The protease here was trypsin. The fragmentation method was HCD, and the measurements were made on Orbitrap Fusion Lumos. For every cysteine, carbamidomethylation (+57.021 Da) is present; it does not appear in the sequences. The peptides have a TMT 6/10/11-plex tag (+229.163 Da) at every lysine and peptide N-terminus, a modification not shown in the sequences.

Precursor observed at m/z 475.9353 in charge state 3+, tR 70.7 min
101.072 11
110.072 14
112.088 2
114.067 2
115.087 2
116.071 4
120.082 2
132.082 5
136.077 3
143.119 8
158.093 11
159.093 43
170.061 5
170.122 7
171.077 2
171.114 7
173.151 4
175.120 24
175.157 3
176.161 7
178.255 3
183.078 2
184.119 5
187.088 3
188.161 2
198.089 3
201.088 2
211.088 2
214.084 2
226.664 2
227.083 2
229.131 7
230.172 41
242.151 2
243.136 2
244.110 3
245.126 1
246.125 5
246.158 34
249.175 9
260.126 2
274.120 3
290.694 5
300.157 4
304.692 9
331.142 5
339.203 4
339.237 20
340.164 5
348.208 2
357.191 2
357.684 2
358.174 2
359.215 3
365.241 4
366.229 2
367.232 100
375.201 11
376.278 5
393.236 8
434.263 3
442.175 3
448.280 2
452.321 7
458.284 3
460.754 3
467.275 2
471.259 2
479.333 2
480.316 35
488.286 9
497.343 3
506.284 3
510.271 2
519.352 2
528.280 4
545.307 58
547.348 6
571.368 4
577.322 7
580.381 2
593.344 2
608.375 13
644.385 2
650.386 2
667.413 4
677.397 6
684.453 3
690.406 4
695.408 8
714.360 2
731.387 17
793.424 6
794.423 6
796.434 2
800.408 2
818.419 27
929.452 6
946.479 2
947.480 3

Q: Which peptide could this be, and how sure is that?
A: HIQSWGLEAR
ID confidence: 99%

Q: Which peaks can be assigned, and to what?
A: y1+ 175.12; y2+ 246.16; y3+ 375.20; y4+ 488.29; y5+ 545.31; y6+ 731.39; y7+ 818.42; y8+ 946.48; b1+ 367.23; b1++ 184.12; b2+ 480.32; b3+ 608.38; b3++ 304.69; b4+ 695.41; b4++ 348.21; y1-NH3+ 158.09; y2-NH3+ 229.13; y3-H2O+ 357.19; y3-NH3+ 358.17; y4-NH3+ 471.26; y5-NH3+ 528.28; y6-NH3+ 714.36; y6-NH3++ 357.68; y7-H2O+ 800.41; y8-NH3+ 929.45; b4-H2O+ 677.40; b4-H2O++ 339.20; b6-H2O++ 460.75; a1+ 339.24; a2+ 452.32; a3+ 580.38; a4+ 667.41; internal GL-CO 143.12; internal GL 171.11; internal EA-H2O 183.08; internal EA 201.09; internal IQ 242.15; internal LE 243.14; internal WG 244.11; internal SW-CO 246.13; internal SW 274.12; internal GLE 300.16; internal SWG 331.14; immonium Q 101.07; immonium H 110.07; immonium R-NH3 112.09; immonium W 159.09; intact tag 230.17; y8+ M+1 947.48

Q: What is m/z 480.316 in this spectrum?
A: m/z 480.316 is assigned as b2+, that is, the first 2 residues (HI), charge 1+.

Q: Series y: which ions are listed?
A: y1, y2, y3, y4, y5, y6, y7 and y8.